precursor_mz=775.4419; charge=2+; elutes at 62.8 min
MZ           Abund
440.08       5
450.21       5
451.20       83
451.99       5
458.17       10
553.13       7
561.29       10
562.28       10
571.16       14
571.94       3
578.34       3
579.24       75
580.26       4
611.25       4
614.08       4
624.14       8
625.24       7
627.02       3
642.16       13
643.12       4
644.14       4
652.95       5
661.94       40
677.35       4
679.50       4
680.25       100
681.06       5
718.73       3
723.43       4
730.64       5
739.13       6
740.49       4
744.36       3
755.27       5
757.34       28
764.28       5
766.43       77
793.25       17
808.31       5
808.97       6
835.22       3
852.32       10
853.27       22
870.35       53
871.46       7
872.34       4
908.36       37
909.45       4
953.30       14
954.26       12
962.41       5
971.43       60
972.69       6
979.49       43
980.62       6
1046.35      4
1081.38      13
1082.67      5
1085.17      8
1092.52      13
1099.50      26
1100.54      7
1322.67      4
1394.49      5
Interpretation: NITEIADLTQK(+304.21), high, 99%
Modifications: a TMTpro tag on K11; Molecular formula: C61[13C]7H117N15[15N]2O23; Calculated monoisotopic mass: 1548.8684 Da; Mass error: +0.6 ppm; Residues the ladder does not order: N1-I2
Peaks accounted for: 451.20 y1; 579.24 y2; 680.25 y3; 793.25 y4; 908.36 y5; 979.49 y6; 1092.52 y7; 611.25 y8++; 1322.67 y9; 661.94 y9++; 458.17 b4; 571.16 b5; 642.16 b6; 757.34 b7; 870.35 b8; 971.43 b9; 1099.50 b10; 561.29 y2-H2O; 962.41 y6-NH3; 440.08 b4-H2O; 553.13 b5-H2O; 624.14 b6-H2O; 852.32 b8-H2O; 853.27 b8-NH3; 953.30 b9-H2O; 1081.38 b10-H2O; 766.43 prec-H2O++; 580.26 y2 isotope; 643.12 b6 isotope; 681.06 y3 isotope; 871.46 b8 isotope; 909.45 y5 isotope; 980.62 y6 isotope; 1100.54 b10 isotope

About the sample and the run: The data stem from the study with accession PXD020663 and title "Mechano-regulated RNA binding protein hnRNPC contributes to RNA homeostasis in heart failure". Taxon: Homo sapiens. Cleaved with trypsin. Instrument: Orbitrap Fusion Lumos (fragmentation by CID). MS2 resolution: low (0.5 m/z tolerance).